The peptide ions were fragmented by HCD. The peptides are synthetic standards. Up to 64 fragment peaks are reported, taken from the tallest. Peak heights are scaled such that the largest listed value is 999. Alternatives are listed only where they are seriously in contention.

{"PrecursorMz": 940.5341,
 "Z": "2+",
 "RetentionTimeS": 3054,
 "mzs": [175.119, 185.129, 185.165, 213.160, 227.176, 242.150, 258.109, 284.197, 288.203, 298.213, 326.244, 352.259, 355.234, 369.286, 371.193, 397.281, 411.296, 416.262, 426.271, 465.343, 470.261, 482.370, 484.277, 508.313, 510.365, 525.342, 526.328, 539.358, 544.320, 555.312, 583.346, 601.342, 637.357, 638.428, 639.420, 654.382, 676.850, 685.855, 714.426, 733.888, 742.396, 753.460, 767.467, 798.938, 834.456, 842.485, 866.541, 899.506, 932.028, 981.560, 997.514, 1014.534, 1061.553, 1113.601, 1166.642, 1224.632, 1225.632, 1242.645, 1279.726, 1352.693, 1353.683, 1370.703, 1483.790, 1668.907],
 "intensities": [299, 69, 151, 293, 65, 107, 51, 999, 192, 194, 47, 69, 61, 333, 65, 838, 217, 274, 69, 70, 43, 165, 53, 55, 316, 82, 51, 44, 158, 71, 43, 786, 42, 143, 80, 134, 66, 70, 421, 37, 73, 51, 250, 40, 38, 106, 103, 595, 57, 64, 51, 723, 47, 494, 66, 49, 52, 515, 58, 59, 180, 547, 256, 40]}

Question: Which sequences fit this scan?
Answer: LVALLQEVDGQLGQQIR [very strong, 99%]

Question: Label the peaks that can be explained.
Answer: 175.119 [y1], 185.129 [internal AL], 185.165 [a2], 213.160 [b2], 227.176 [internal LL], 242.150 [internal LQ], 258.109 [internal QE], 284.197 [b3], 288.203 [y2], 298.213 [internal ALL], 355.234 [internal LLQ], 369.286 [a4], 371.193 [internal LQE], 397.281 [b4], 416.262 [y3], 426.271 [internal ALLQ], 470.261 [internal LQEV], 482.370 [a5], 484.277 [internal LLQE], 510.365 [b5], 544.320 [y4], 601.342 [y5], 638.428 [b6], 676.850 [y12-H2O^2+], 685.855 [y12^2+], 714.426 [y6], 733.888 [y13-NH3^2+], 742.396 [y13^2+], 767.467 [b7], 798.938 [y14^2+], 834.456 [y15^2+], 842.485 [y7], 866.541 [b8], 899.506 [y8], 932.028 [precursor-NH3^2+], 981.560 [b9], 997.514 [y9-NH3], 1014.534 [y9], 1113.601 [y10], 1166.642 [b11], 1224.632 [y11-H2O], 1225.632 [y11-H2O isotope], 1242.645 [y11], 1279.726 [b12], 1352.693 [y12-H2O], 1353.683 [y12-NH3], 1370.703 [y12], 1483.790 [y13]

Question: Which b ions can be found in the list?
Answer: b2, b3, b4, b5, b6, b7, b8, b9, b11 and b12.